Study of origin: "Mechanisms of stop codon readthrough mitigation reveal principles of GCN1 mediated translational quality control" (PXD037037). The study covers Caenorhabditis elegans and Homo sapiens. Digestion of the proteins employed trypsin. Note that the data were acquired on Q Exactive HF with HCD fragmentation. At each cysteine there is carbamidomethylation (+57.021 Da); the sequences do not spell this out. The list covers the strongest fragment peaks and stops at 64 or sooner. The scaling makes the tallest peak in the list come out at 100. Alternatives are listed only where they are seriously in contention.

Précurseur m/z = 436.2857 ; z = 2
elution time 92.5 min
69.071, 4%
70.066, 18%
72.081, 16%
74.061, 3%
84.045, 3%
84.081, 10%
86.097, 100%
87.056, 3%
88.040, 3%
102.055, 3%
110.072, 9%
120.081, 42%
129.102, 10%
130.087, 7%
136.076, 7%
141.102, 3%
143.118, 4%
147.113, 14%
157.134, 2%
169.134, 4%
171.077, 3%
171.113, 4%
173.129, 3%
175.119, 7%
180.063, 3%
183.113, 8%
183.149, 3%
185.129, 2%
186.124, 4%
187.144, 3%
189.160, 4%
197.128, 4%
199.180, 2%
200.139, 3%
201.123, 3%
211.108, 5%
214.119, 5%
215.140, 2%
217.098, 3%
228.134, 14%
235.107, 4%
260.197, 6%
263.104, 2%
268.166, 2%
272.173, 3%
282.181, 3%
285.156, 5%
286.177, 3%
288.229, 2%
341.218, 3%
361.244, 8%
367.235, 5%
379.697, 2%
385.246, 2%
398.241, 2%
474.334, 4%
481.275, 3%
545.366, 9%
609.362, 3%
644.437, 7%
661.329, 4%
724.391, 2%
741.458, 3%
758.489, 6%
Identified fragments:
- immonium L/I, 86.097
- immonium V, 72.081
- b2, 228.134
- y1, 147.113
- y1-H2O, 129.102
- immonium K-NH3, 84.081
- y5, 545.366
- y3, 361.244
- y6, 644.437
- y1-NH3, 130.087
- y2, 260.197
- b2-NH3, 211.108
- int NV, 214.119
- int NVA, 285.156
- y4, 474.334
- int LT-H2O, 197.128
- int VA-CO, 143.118
- int NV-CO, 186.124
- int VA, 171.113
- a2, 200.139
- y7-NH3, 741.458
- int ALT, 286.177
- int LT-CO, 187.144
- immonium T, 74.061
- immonium N, 87.056
- int VALT, 385.246
- int LT, 215.140
- int ALT-H2O, 268.166
- int AL, 185.129
- b4, 398.241
- int AL-CO, 157.134
Sequences that fit: {"INVALTIK": "99%"}
Share of listed intensity explained: 60%
Backbone bonds with an ion: 6 of 7
Protein: Hypoxia up-regulated protein 1 (CELE_T14G8.3, Q22515)
Protein positions: 625-632
Species: Caenorhabditis elegans
Measured neutral mass: 870.557 Da
Order taken from the database: I1-N2